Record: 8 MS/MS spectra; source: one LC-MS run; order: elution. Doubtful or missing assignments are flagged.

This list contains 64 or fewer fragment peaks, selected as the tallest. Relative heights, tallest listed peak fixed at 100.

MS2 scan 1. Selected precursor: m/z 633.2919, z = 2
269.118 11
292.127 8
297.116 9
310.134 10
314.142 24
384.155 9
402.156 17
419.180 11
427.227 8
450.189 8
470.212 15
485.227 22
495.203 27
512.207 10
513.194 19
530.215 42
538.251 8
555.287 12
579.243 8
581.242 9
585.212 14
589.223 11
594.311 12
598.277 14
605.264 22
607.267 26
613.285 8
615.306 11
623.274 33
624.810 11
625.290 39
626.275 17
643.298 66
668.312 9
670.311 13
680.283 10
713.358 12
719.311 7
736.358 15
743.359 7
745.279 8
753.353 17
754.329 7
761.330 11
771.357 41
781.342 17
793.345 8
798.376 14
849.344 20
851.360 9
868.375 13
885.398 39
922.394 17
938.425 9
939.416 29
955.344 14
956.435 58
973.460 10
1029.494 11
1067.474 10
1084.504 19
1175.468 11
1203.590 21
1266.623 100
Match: GTQDQIQNAQY, probability 0.99
Interpreted peaks:
269.118,b3-H2O
292.127,y2-H2O
310.134,y2
314.142,int QNA
402.156,b4
427.227,int IQNA
485.227,int QDQI
512.207,b5-H2O
513.194,b5-NH3
530.215,b5
615.306,a6
623.274,y5
625.290,b6-H2O
626.275,b6-NH3
643.298,b6
736.358,y6
743.359,a7
753.353,b7-H2O
754.329,b7-NH3
771.357,b7
868.375,b8-NH3
885.398,b8
938.425,b9-H2O
939.416,b9-NH3
956.435,b9
1067.474,b10-NH3
1084.504,b10

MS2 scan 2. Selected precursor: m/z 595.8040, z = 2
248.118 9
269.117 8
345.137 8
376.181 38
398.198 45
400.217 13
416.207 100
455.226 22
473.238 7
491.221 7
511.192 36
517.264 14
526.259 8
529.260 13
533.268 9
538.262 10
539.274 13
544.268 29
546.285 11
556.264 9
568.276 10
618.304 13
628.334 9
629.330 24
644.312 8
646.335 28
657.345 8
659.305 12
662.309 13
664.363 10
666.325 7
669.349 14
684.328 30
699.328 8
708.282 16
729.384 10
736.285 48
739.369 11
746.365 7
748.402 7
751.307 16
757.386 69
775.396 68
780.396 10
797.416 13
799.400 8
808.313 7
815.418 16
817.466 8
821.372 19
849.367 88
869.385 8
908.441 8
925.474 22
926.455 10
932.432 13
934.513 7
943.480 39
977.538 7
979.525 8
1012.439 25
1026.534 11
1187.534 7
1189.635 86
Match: unknown

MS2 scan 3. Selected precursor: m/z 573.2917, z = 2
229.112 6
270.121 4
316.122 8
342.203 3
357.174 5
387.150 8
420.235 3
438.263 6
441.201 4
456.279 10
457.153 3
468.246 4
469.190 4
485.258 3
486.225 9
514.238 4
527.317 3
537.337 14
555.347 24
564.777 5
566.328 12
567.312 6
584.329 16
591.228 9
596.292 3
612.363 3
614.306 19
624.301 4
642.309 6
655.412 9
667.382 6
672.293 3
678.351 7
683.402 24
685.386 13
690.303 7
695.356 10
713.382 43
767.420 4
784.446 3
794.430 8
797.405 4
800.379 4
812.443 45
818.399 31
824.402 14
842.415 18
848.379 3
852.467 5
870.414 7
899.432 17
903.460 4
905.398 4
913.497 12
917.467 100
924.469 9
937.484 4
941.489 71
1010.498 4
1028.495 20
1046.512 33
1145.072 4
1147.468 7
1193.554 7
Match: VEVKVQEEW, probability 0.99
Interpreted peaks:
229.112,b2
316.122,y2-H2O
342.203,b6++
357.174,int VQE
387.150,int QEE
438.263,b4-H2O
456.279,b4
537.337,b5-H2O
555.347,b5
564.777,parent-NH3++
591.228,y4
655.412,a6
672.293,y5-H2O
683.402,b6
690.303,y5
784.446,a7
794.430,b7-H2O
800.379,y6-H2O
812.443,b7
818.399,y6
913.497,a8
917.467,y7
924.469,b8-NH3
941.489,b8
1028.495,y8-H2O
1046.512,y8

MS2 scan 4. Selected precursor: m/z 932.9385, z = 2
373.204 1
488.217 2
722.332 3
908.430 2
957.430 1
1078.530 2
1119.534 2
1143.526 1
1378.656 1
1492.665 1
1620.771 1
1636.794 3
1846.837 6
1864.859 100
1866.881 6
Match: NDEKNWGLSVYADKPE, probability 0.90
Interpreted peaks:
373.204,y3
722.332,y6
908.430,y8
957.430,b8
1078.530,y10
1143.526,b10
1378.656,y12
1492.665,b13
1620.771,b14
1864.859,parent

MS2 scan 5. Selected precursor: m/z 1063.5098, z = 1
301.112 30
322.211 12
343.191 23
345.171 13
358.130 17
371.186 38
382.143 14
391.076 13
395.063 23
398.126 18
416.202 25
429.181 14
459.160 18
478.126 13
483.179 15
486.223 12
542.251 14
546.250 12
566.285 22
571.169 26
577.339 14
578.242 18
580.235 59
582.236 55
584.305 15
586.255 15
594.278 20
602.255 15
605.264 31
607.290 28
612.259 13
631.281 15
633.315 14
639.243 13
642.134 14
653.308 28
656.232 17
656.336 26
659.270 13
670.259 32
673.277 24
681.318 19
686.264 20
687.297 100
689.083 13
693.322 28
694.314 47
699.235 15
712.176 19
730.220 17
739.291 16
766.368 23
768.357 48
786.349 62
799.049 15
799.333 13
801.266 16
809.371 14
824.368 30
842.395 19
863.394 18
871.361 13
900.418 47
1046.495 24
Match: AEGIIDQGGGF, probability 0.85; something else, probability 0.15
Interpreted peaks:
371.186,b4
580.235,y6
693.322,y7
766.368,b8-H2O
824.368,b9-NH3
863.394,y9
1046.495,parent-NH3

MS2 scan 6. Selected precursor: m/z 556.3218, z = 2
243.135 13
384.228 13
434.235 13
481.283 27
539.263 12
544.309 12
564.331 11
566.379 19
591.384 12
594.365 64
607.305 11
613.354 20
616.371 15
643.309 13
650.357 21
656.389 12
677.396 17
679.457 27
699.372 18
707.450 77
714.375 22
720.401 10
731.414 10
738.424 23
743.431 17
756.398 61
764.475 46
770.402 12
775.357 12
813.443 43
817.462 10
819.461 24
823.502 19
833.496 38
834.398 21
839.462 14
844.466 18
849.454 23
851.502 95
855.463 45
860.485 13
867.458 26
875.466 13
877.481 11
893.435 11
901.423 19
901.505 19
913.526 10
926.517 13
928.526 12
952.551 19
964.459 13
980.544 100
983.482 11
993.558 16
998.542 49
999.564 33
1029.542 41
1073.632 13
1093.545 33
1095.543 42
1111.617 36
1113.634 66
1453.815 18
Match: IPRNLIGSEL, probability 0.99
Interpreted peaks:
243.135,y2-H2O
384.228,int RNL
481.283,b4
566.379,a5
594.365,b5
613.354,y6-H2O
679.457,a6
707.450,b6
764.475,b7
823.502,a8
833.496,b8-H2O
851.502,b8
901.505,y8
952.551,a9
980.544,b9
998.542,y9

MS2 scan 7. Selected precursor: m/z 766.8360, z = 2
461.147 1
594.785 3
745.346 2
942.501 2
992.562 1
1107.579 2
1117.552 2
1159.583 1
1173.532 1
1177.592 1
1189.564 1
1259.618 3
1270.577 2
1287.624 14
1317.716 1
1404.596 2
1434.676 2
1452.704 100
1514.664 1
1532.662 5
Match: unassigned

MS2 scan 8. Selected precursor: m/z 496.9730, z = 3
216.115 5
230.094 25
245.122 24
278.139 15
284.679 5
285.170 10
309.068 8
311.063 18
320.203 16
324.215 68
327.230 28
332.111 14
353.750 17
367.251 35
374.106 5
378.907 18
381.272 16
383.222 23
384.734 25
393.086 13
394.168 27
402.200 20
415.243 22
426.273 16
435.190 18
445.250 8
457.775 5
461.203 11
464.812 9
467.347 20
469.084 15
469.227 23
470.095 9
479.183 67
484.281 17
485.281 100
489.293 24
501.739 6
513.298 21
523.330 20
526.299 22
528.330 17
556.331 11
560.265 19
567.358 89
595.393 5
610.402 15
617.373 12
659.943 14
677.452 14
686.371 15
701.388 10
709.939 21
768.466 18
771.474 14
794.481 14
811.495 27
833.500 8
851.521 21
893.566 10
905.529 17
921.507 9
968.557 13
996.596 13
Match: unidentified

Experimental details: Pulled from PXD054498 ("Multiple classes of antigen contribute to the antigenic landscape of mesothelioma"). The sample under study is from Homo sapiens. Recorded for this sample: material: pleural effusion cells; clinical group: epithelioid malignant pleural mesothelioma; extract: HLA class I peptides (W6/32 immunoprecipitation). There was no protease digestion in this experiment. Mass spectrometer used: Bruker Daltonics timsTOF series.